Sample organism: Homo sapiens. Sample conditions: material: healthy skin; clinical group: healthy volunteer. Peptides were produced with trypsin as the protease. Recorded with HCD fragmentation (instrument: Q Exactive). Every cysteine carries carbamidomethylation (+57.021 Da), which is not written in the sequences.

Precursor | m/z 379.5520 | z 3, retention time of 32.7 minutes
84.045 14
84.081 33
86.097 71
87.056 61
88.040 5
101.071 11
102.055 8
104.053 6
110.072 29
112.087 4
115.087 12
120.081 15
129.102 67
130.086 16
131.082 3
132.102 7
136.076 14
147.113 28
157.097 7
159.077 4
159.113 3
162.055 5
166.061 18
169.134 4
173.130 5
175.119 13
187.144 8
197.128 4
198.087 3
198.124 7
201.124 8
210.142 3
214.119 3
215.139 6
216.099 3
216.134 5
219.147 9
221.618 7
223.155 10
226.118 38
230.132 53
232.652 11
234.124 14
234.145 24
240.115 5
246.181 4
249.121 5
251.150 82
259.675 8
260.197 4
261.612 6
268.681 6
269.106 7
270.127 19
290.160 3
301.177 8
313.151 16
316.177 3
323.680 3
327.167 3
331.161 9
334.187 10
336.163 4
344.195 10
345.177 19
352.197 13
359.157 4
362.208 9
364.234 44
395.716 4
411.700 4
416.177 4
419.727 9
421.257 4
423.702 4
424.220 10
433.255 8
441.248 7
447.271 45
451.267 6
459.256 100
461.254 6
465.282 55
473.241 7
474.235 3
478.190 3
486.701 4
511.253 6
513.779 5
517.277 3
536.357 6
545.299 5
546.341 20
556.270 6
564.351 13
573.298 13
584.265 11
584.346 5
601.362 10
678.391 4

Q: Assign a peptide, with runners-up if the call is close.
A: IHLTVNPQSK (confidence 99%)

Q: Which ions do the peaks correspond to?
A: 84.045: imm. Q-NH3; 84.081: imm. K-NH3; 86.097: imm. L/I; 87.056: imm. N; 101.071: imm. Q; 110.072: imm. H; 129.102: y1-H2O; 130.086: y1-NH3; 147.113: y1; 173.130: int TV-CO; 187.144: int LT-CO; 197.128: int LT-H2O; 198.087: int QS-H2O; 198.124: int PQ-CO; 201.124: int TV; 214.119: int VN; 215.139: int LT; 216.099: int QS; 216.134: y2-H2O; 221.618: y4-NH3^2; 223.155: a2; 226.118: int PQ; 230.132: y4^2; 234.145: y2; 251.150: b2; 313.151: int PQS; 334.187: int HLT-H2O; 344.195: y3-H2O; 345.177: y3-NH3; 352.197: int HLT; 364.234: b3; 441.248: y4-H2O; 447.271: b4-H2O; 451.267: int HLTV; 459.256: y4; 465.282: b4; 536.357: a5; 546.341: b5-H2O; 556.270: y5-NH3; 564.351: b5; 573.298: y5; 678.391: b6

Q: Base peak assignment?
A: m/z 459.256 is y4: the last 4 residues (PQSK), charge 1+.

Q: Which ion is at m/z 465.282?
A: m/z 465.282, ion b4, the first 4 residues (IHLT), charge 1+.

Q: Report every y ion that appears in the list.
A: y1, y2, y4 and y5.

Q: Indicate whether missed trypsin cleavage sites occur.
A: The peptide contains none.